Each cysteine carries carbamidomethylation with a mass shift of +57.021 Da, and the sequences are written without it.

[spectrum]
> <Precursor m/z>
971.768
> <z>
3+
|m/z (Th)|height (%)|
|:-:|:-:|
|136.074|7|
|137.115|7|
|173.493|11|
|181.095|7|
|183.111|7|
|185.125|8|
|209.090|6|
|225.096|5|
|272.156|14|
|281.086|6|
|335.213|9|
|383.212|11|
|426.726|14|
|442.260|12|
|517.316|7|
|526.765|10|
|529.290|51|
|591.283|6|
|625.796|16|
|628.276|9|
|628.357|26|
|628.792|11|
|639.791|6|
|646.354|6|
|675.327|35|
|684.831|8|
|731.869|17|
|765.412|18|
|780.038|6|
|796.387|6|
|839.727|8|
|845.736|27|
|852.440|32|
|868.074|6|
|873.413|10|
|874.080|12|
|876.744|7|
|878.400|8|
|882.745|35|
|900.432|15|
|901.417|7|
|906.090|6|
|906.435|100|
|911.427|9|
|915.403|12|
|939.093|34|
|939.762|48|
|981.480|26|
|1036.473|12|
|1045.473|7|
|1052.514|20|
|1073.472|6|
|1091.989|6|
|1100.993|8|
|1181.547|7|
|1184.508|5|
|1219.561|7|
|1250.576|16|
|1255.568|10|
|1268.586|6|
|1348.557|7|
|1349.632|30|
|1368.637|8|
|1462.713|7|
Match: VT(+79.97)PTK(+8.01)ESYTEEIVS(+79.97)EAESHVSGISR(+10.01) (probable, 95%)
Mods: phosphorylation on T2, a heavy SILAC label on K5, phosphorylation on S14 and a heavy SILAC label on R25; Matched intensity: 58%; Backbone bonds with an ion: 12 of 24; Protein match: Deoxynucleotidyltransferase terminal-interacting protein 2 (DNTTIP2, Q5QJE6); Position in protein: 128-152; Organism: Homo sapiens; Residues the ladder does not order: V1-T2, P3-V13, G22-I23
Explained peaks: 136.074 imm Y; 183.111 b2-H3PO4; 185.125 y1; 225.096 SH internal; 272.156 y2; 281.086 b2; 335.213 PTK(+8.01) internal; 383.212 y7 2+; 426.726 y8 2+; 442.260 y4; 517.316 b5-H3PO4; 526.765 y10 2+; 529.290 y5; 591.283 y11 2+; 625.796 y12-H3PO4 2+; 628.357 y6; 646.354 b6-H3PO4; 675.327 y13-H3PO4 2+; 684.831 b12-H3PO4 2+; 731.869 y14-H3PO4 2+; 765.412 y7; 796.387 y15-H3PO4 2+; 852.440 y8; 878.400 y23 3+; 911.427 y17-H3PO4 2+; 939.093 precursor-H3PO4 3+; 981.480 y9; 1036.473 y19-H3PO4 2+; 1052.514 y10; 1100.993 y20-H3PO4 2+; 1181.547 y11; 1219.561 y22-H3PO4 2+; 1250.576 y12-H3PO4; 1255.568 b11-H3PO4; 1348.557 y12; 1349.632 y13-H3PO4; 1462.713 y14-H3PO4

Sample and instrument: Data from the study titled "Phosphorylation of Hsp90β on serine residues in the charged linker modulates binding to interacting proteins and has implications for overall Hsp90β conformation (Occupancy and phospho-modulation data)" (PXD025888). The sample was prepared from Homo sapiens. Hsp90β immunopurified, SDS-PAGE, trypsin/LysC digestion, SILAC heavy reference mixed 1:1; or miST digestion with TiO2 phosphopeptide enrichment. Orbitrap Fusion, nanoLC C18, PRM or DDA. MS used: Orbitrap Fusion.